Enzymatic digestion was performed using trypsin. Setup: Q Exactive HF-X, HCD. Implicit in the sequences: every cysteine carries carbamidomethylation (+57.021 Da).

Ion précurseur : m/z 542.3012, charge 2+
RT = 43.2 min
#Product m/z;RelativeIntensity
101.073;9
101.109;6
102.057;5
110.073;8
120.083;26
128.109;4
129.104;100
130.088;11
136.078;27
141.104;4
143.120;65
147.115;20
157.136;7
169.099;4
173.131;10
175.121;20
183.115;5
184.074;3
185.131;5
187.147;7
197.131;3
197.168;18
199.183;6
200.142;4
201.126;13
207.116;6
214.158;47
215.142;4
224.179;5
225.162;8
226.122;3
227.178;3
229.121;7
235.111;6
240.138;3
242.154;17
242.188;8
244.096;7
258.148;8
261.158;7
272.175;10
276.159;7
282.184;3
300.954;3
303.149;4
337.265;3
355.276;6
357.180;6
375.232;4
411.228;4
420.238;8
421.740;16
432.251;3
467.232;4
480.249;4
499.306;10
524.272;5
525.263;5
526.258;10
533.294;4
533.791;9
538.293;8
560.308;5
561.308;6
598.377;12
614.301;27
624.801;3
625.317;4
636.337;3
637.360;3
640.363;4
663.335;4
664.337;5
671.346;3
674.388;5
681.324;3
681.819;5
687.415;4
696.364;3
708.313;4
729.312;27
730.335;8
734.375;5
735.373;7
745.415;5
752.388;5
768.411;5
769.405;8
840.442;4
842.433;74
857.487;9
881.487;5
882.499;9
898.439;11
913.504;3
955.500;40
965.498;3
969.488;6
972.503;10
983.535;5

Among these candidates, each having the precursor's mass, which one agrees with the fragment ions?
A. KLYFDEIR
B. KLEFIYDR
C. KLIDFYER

C

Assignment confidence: almost certain, 99%
Labelled peaks:
175.121  y1
467.232  y3
614.301  y4
955.500  y7
242.188  b2
355.276  b3
224.179  b2-H2O
225.162  b2-NH3
337.265  b3-H2O
101.109  a1
533.294  prec-H2O^2+
533.791  prec-NH3^2+
102.057  E immonium
120.083  F immonium
136.078  Y immonium